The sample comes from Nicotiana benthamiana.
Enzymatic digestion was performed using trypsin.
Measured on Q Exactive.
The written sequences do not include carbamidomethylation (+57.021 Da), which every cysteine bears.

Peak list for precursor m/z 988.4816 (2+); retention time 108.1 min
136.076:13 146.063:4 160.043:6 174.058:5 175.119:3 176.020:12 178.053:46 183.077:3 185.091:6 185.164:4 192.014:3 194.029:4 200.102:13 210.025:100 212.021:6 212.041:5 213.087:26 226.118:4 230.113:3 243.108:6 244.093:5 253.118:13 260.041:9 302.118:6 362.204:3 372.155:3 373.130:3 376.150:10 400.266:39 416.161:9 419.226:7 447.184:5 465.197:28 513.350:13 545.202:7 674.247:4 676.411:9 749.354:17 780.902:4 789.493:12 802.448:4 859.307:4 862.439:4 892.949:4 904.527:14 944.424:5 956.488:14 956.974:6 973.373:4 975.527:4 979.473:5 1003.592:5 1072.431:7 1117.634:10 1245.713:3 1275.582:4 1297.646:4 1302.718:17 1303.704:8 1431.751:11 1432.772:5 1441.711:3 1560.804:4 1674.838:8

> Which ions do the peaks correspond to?
y3 +PRK (400.266); y4 +I (513.350); y5 +Y (676.411); y6 +L (789.493); y7 +D (904.527); y8 +V (1003.592); y9 +N (1117.634); y10 +Q (1245.713); y11 +G (1302.718); y12 +E (1431.751); y13 +E (1560.804); y13(2+) (780.902); y14 +N (1674.838); b1 +[+42.0106]-M (174.058); b2 +Q (302.118); b3 +N (416.161); b4 +E (545.202); b5 +E (674.247); b8 +GQN (973.373); b9 +V (1072.431); y15-H2O(2+) (892.949); a1 (146.063); p-H2O(2+) (979.473); imm(Y) (136.076)

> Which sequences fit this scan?
[+42.0106]-MQNEEGQNVDLYIPRK [0.99]